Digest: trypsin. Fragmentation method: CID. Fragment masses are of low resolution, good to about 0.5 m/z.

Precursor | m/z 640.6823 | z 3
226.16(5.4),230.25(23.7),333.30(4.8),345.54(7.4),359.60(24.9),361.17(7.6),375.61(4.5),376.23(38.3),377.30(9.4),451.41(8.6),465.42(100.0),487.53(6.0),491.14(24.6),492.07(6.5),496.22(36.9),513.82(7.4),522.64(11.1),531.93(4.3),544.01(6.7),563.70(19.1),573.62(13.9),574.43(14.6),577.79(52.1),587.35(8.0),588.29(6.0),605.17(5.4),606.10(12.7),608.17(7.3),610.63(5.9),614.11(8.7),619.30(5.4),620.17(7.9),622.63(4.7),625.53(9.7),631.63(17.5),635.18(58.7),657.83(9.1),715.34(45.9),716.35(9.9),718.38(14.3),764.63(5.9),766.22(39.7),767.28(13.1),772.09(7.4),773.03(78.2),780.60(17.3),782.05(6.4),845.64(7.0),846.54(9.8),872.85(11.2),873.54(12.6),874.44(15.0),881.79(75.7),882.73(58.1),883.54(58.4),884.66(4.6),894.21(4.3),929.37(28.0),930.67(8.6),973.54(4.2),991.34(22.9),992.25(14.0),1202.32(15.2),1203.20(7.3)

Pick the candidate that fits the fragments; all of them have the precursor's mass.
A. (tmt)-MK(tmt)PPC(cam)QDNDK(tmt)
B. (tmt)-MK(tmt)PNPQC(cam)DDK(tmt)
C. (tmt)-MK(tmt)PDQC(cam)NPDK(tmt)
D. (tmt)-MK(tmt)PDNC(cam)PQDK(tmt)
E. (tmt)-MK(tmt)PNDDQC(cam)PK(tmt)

Candidate B. b and y ions with a match: 10 for A, 19 for B, 13 for C, 15 for D and 12 for E.

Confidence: 99%
Peak annotations: b2++ 359.60; b1+ 361.17; y1+ 376.23; y1+ iso1 377.30; b4++ 465.42; y2+ 491.14; y2+ iso1 492.07; y6++ 496.22; b5++ 513.82; b6++ 577.79; y3+ 606.10; b7++ 657.83; b8++ 715.34; b2+ 718.38; y4+ 766.22; y4+ iso1 767.28; b9++ 773.03; y9++ 780.60; y5+ 894.21; b4+ 929.37; y6+ 991.34; y6+ iso1 992.25; y8+ 1202.32; y8+ iso1 1203.20